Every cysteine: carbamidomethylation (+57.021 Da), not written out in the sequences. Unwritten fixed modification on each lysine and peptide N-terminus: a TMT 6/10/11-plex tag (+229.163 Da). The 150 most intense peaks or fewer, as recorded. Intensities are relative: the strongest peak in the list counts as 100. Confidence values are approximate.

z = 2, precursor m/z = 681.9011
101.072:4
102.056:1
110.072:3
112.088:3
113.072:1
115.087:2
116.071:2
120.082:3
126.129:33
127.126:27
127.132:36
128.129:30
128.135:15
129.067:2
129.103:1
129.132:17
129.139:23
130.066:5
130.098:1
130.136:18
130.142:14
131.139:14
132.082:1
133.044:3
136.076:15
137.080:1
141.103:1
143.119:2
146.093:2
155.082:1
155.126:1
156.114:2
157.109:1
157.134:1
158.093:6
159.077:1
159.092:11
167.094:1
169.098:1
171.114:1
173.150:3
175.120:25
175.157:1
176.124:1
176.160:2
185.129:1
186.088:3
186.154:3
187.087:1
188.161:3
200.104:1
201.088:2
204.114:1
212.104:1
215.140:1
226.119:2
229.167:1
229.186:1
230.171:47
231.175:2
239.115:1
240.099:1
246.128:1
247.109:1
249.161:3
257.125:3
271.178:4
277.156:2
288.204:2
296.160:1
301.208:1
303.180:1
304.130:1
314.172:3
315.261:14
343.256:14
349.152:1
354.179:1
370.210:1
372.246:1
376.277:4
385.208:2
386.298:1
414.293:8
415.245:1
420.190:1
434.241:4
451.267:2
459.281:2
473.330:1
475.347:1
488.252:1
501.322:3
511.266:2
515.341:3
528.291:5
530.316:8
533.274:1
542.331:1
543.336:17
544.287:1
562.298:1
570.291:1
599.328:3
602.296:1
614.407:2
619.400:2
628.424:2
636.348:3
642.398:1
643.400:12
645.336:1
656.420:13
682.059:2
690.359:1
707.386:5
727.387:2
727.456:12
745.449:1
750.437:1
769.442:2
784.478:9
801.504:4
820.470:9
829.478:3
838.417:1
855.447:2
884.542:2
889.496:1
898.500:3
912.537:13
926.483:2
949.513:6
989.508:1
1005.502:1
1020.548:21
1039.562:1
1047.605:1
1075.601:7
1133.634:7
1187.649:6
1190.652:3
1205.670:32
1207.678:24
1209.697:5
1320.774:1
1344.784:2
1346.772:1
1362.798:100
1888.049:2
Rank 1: IAEIAGQYLR [toss-up] / LAEIAGQYLR [toss-up]
Leucine and isoleucine cannot be told apart here.
Assigned peaks, taking the likeliest candidate:
- y1, 175.120
- y2, 288.204
- y3, 451.267
- y5, 636.348
- y6, 707.386
- y7, 820.470
- y8, 949.513
- y9, 1020.548
- b1, 343.256
- b2, 414.293
- b3, 543.336
- b4, 656.420
- b5, 727.456
- b6, 784.478
- b7, 912.537
- b8, 1075.601
- y1-H2O, 157.109
- y1-NH3, 158.093
- y2-NH3, 271.178
- y3-NH3, 434.241
- y4-NH3, 562.298
- y6-NH3, 690.359
- a1, 315.261
- a2, 386.298
- a3, 515.341
- a4, 628.424
- a7, 884.542
- a8, 1047.605
- prec, 1362.798
- AGQ internal, 257.125
- AEI-H2O internal, 296.160
- AEI internal, 314.172
- GQY internal, 349.152
- IAGQ internal, 370.210
- AEIA internal, 385.208
- AGQY internal, 420.190
- imm(Q), 101.072
- imm(E), 102.056
- imm(R-NH3), 112.088
- imm(Y), 136.076
- cleaved tag, 230.171
- reporter ion, 126.129
- reporter ion, 127.126
- reporter ion, 127.132
- reporter ion, 128.129
- reporter ion, 128.135
- reporter ion, 129.132
- reporter ion, 129.139
- reporter ion, 130.136
- reporter ion, 130.142
- reporter ion, 131.139
- imm(Y) iso1, 137.080
- y1 iso1, 176.124
- cleaved tag iso1, 231.175

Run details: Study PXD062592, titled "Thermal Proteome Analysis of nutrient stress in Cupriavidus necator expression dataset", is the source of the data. Sample organism: Cupriavidus necator H16. The sample: strain: H16; material: cells. Proteolytic enzyme: trypsin. Tandem mass spectra were obtained on Q Exactive. The software merged each recognised isotope cluster into one peak at charge 1.